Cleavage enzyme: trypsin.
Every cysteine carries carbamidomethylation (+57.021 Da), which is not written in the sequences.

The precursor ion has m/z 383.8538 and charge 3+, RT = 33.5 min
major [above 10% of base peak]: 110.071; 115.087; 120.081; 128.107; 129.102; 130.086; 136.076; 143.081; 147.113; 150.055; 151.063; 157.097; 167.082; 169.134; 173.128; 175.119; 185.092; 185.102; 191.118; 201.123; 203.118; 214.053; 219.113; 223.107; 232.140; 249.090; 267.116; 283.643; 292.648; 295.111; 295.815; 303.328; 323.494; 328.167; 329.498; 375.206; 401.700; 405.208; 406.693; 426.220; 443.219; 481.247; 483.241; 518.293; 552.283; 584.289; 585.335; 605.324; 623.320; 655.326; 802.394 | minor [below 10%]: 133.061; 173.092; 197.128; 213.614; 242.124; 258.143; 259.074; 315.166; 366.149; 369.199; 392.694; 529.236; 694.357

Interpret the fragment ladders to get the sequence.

The precursor has m/z 383.8538 and charge 3+, which gives a neutral mass of 1148.540 Da.

Series: y; read from: C-terminus; start: water plus a proton (19.018):
y1 175.119: +156.101 = R
y2 232.140: +57.021 = G
y3 369.199: +137.059 = H
y4 426.220: +57.021 = G
y5 483.241: +57.021 = G
y6 584.289: +101.048 = T
y7 655.326: +71.037 = A
y8 802.394: +147.068 = F
Last y ion to MH+: 347.15 = a gap, left open

So far the sequence reads [347.15 Da]FATGGHGR, with masses in place of the unread parts.

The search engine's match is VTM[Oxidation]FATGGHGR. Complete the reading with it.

347.15 = VTM[Oxidation] (calculated 347.151)
The peptide's calculated mass is 1148.540 Da.

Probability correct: 99%
Explained peaks: 584.289 -> y6; 655.326 -> y7; 483.241 -> y5; 802.394 -> y8; 120.081 -> imm. F; 173.128 -> a2; 292.648 -> y6 2+; 175.119 -> y1; 110.071 -> imm. H; 267.116 -> internal M[Oxidation]F-CO; 249.090 -> internal TM[Oxidation]; 185.102 -> y3 2+; 232.140 -> y2; 401.700 -> y8 2+; 191.118 -> internal FA-CO; 201.123 -> b2; 328.167 -> y7 2+; 295.111 -> internal M[Oxidation]F; 426.220 -> y4; 219.113 -> internal FA; 283.643 -> y6-H2O 2+; 213.614 -> y4 2+; 366.149 -> internal M[Oxidation]FA; 173.092 -> internal AT; 392.694 -> y8-H2O 2+; 369.199 -> y3; 242.124 -> y5 2+